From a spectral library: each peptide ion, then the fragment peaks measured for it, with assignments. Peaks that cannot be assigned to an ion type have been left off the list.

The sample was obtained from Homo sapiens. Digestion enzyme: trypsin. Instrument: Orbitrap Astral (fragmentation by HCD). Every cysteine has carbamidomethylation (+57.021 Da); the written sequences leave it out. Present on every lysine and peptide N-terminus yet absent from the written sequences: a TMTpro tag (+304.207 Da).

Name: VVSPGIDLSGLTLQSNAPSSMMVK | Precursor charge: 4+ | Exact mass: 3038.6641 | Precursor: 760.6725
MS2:
268.1647|0.09 (int(PGI))
305.2129|0.09 (intact tag)
341.1814|0.15 (int(VSPG))
343.1965|0.08 (int(TLQ))
376.2893|0.12 (a1)
383.1935|0.53 (int(PGID))
401.1770|0.09 (int(QSNA))
404.2819|0.31 (b1)
451.3195|0.99 (y1)
503.3531|0.46 (b2)
542.2934|0.16 (y7++)
550.3874|0.46 (y2)
590.3802|1.00 (b3)
681.4255|0.27 (y3)
744.4543|0.27 (b5)
812.4655|0.17 (y4)
857.5400|0.33 (b6)
881.4780|0.12 (y5-H2O)
934.4941|0.08 (y15++)
972.5692|0.47 (b7)
1083.5748|0.17 (y7)
1172.6819|0.08 (b9)
Match probability: 0.99

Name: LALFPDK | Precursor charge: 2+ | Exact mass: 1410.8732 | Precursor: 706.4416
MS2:
120.0796|0.13 (immonium F)
305.2126|0.62 (intact tag)
390.3052|0.37 (a1)
418.2964|1.00 (b1)
451.3183|0.80 (y1)
489.3405|0.92 (b2)
566.3454|0.30 (y2)
602.4276|0.68 (b3)
663.4012|0.80 (y3)
749.4874|0.61 (b4)
Match probability: 0.95

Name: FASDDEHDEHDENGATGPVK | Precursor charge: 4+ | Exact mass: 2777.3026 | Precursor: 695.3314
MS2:
110.0704|0.29 (immonium H)
155.0809|0.30 (int(GP))
253.0936|0.06 (int(HD))
267.1065|0.07 (int(EH))
305.2166|0.08 (intact tag)
324.2227|0.40 (y3++)
352.7351|0.16 (y4++)
382.1345|0.11 (int(DEH))
451.3198|1.00 (y1)
452.2814|0.05 (b1)
523.3173|0.09 (b2)
534.8887|0.12 (b11+++)
550.3887|0.53 (y2)
553.7585|0.13 (b7++)
602.2705|0.05 (b8-H2O++)
611.2686|0.14 (b8++)
615.9171|0.13 (b13+++)
634.9254|0.49 (b14+++)
647.4419|0.49 (y3)
704.4604|0.41 (y4)
725.3849|0.17 (b4)
801.8337|0.30 (b11++)
840.4128|0.33 (b5)
923.3763|0.13 (b13++)
951.8862|0.14 (b14++)
969.4551|0.08 (b6)
987.4146|0.05 (b15++)
1028.9203|0.08 (b16-H2O++)
1057.4270|0.06 (b17-H2O++)
1066.4355|0.13 (b17++)
1106.5104|0.06 (b7)
1221.5297|0.14 (b8)
Match probability: 0.99

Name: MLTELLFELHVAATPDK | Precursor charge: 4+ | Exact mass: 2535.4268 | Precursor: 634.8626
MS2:
110.0709|0.42 (immonium H)
120.0805|0.34 (immonium F)
332.2027|1.00 (y3++)
421.2520|0.10 (int(LHVA))
436.2525|0.30 (b1)
451.3235|0.40 (y1)
521.3536|0.08 (a2)
527.2584|0.08 (int(FELH))
549.3476|0.17 (b2)
566.3451|0.50 (y2)
632.3829|0.20 (b3-H2O)
650.3837|0.17 (b3)
663.4033|0.54 (y3)
761.4288|0.11 (b4-H2O)
779.4357|0.56 (b4)
815.9568|0.16 (b11++)
886.9948|0.08 (b13++)
887.4935|0.12 (b13++ 13C)
1005.5980|0.37 (b6)
1394.7810|0.08 (b9)
Match probability: 0.99

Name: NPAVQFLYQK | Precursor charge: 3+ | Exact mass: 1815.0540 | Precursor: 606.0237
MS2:
120.0802|0.53 (immonium F)
136.0758|0.28 (immonium Y)
228.1337|0.22 (int(VQ))
233.1643|0.07 (int(FL-CO))
248.1394|0.03 (int(QF-CO))
261.1588|0.13 (int(FL))
276.1346|0.04 (int(QF))
292.1267|0.07 (int(YQ))
305.2130|0.06 (intact tag)
371.7219|0.04 (y3++)
396.2218|0.10 (int(PAVQ))
419.2582|1.00 (b1)
451.3213|0.63 (y1)
516.3128|0.04 (b2)
559.3551|0.08 (a3)
561.3674|0.13 (y2-H2O)
562.3500|0.26 (y2-NH3)
579.3758|0.33 (y2)
587.3463|1.00 (b3)
658.4220|0.05 (a4)
668.4127|0.06 (b4-H2O)
686.4170|0.41 (b4)
742.4408|0.42 (y3)
797.4483|0.06 (b5-NH3)
814.4729|0.42 (b5)
855.5314|0.09 (y4)
961.5414|0.10 (b6)
1002.5958|0.06 (y5)
Match probability: 0.99

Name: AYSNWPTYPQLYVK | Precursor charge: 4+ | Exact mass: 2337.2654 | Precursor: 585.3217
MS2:
136.0748|0.97 (immonium Y)
159.0912|1.00 (immonium W)
202.0830|0.06 (int(SN))
226.1190|0.45 (int(PQ))
305.2116|0.05 (intact tag)
376.2500|0.17 (b1)
451.3166|0.94 (y1)
502.2668|0.05 (int(YPQL))
539.3173|0.16 (b2)
550.3856|0.47 (y2)
587.2844|0.19 (int(PTYPQ))
700.3603|0.07 (int(PTYPQL))
706.9061|0.16 (y9++)
712.3947|0.15 (a4)
713.4512|0.26 (y3)
722.3835|0.12 (b4-H2O)
740.3851|0.61 (b4)
926.4761|0.31 (b5)
1051.6548|0.06 (y6)
1106.5649|0.08 (b7-H2O)
Match probability: 0.99